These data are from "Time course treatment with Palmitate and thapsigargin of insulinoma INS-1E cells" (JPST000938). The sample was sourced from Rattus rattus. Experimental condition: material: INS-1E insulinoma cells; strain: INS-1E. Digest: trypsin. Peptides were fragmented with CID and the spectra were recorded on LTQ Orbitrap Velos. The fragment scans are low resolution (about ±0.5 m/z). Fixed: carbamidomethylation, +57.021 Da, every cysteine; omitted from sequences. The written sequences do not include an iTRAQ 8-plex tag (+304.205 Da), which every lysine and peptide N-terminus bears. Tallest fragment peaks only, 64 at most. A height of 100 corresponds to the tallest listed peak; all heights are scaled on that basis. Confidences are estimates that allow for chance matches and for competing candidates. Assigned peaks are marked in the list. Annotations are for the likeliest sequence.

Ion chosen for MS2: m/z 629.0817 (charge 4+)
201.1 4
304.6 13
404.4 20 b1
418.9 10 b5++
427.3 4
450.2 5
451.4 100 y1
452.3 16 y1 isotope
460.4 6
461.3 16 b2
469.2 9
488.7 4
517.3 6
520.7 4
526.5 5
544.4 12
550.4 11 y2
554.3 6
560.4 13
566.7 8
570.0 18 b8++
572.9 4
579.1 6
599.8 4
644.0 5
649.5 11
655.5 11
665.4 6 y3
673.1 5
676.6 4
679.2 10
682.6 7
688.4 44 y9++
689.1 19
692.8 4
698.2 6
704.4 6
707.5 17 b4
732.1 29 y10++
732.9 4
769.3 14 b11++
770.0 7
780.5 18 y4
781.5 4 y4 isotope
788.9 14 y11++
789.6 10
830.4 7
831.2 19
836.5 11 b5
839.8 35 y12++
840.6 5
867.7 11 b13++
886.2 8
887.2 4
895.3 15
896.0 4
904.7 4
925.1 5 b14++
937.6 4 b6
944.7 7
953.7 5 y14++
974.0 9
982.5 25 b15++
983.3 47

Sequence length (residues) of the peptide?
17 residues in total.

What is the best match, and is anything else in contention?
1. VGM[Oxidation]VETNSQDRPVDDVK	99%

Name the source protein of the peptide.
Peptidyl-prolyl cis-trans isomerase (Ppil1, Q4KLI4, Rattus norvegicus), residues 142 to 158.

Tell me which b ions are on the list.
b1, b2, b4, b5, b6, b8, b11, b13, b14 and b15.

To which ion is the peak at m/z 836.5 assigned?
m/z 836.5 is labelled b5, which refers to the first 5 residues (VGMVE), charge 1+.